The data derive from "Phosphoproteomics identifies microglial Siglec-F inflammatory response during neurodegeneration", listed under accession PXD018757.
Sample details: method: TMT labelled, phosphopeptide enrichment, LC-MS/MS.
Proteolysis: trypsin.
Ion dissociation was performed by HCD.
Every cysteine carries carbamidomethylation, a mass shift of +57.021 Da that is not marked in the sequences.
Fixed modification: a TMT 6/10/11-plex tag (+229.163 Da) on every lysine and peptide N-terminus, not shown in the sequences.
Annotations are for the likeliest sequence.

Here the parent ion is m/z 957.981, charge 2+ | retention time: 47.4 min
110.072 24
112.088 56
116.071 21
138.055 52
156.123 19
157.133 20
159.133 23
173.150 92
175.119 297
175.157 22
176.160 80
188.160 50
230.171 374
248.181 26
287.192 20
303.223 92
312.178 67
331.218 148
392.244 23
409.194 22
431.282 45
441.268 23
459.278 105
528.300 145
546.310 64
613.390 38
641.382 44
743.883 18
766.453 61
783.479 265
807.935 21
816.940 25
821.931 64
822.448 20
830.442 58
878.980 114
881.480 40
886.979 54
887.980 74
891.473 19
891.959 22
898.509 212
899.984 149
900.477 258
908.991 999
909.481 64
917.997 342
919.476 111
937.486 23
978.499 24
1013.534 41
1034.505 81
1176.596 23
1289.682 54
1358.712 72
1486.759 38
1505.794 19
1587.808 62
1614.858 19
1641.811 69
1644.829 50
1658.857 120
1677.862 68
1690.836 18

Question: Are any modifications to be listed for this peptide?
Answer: Yes. To be listed: phosphorylation on S3.

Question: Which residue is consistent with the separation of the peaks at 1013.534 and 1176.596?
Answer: The gap comes to 163.062. The residue that fits is tyrosine (Y), residue mass 163.063.

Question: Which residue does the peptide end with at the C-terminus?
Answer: Arginine (R).

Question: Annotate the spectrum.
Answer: 175.119 (y1 +R) | 312.178 (y2 +H) | 783.479 (y4 +KN) | 898.509 (y5 +D) | 1013.534 (y6 +D) | 1176.596 (y7 +Y) | 1289.682 (y8 +I) | 331.218 (b1 +T) | 459.278 (b2 +Q) | 409.194 (y3-NH3) | 766.453 (y4-NH3) | 881.480 (y5-NH3) | 1358.712 (y9-H3PO4) | 1486.759 (y10-H3PO4) | 743.883 (y10-H3PO4++) | 441.268 (b2-H2O) | 528.300 (b3-H3PO4) | 641.382 (b4-H3PO4) | 919.476 (b6-H3PO4) | 1034.505 (b7-H3PO4) | 1505.794 (b9-H3PO4) | 821.931 (b10-H3PO4++) | 303.223 (a1) | 431.282 (a2) | 908.991 (precursor-H3PO4++) | 110.072 (Imm-H) | 112.088 (Imm-R-NH3) | 230.171 (tag ion)

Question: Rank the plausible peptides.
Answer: TQS[+79.9663]IYDDKNHR, firm